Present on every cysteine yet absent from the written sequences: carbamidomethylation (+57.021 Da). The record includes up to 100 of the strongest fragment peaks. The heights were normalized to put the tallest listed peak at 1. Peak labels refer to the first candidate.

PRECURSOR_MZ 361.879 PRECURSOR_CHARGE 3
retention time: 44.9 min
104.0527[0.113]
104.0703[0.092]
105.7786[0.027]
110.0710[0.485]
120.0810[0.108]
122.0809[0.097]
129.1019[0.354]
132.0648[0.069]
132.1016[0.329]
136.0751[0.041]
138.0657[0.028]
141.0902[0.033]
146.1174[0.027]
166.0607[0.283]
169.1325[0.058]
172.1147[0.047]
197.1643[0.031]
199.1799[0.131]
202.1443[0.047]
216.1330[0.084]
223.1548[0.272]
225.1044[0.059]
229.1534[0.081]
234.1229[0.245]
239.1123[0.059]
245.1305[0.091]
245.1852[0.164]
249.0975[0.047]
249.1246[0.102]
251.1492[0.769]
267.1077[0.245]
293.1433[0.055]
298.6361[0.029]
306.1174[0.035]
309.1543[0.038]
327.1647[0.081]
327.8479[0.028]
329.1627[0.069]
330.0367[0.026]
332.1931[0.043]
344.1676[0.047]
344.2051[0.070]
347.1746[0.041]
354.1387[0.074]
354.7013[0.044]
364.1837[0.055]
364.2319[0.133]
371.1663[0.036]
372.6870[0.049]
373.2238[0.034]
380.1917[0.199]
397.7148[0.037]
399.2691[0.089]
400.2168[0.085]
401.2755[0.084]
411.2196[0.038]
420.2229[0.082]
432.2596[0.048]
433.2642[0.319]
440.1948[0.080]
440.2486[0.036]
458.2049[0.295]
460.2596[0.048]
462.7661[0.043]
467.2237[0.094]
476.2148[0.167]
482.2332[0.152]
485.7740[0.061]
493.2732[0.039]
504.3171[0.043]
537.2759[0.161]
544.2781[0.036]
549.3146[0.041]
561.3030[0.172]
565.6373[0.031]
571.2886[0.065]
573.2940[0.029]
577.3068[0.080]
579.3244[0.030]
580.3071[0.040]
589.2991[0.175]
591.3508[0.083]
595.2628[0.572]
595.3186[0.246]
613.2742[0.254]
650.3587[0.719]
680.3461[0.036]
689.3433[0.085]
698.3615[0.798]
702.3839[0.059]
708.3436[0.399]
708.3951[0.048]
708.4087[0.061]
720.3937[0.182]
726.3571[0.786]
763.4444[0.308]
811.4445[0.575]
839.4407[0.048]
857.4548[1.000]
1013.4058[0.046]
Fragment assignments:
ion	m/z
imm M	104.0527
imm H	110.0710
y1	132.1016
a2	199.1799
y2	245.1852
internal SKM-18	329.1627
internal SKM	347.1746
internal HES	354.1387
b6^2	354.7013
b3	364.2319
internal KML	373.2238
internal LHE	380.1917
b7-18^2	411.2196
b7^2	420.2229
internal SKML	460.2596
internal LHES	467.2237
internal ESKM	476.2148
internal HESK	482.2332
y8^2	485.7740
b4	493.2732
y4	504.3171
b5	580.3071
y5	591.3508
y6-18	702.3839
b6	708.4087
y6	720.3937
a7	811.4445
b7	839.4407
y7	857.4548
Rank 1: ILHESKMLL
Probability: 0.99
PTMs: none
Calculated mass: 1082.6158 Da
Explained intensity: 31%
Cleavages seen: 8 of 8
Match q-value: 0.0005

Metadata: Experimental condition: organism: Homo sapiens infected with Mycobacterium bovis BCG; strain: THP-1; material: macrophage-like cells (PMA-differentiated); treatment: infection with BCG-GFP; extract: HLA class I-bound peptides (W6/32 immunoprecipitation); fraction: pooled even HPLC fractions. The peptides went into the measurement without being digested by a protease. Spectrometer: Orbitrap Fusion Lumos.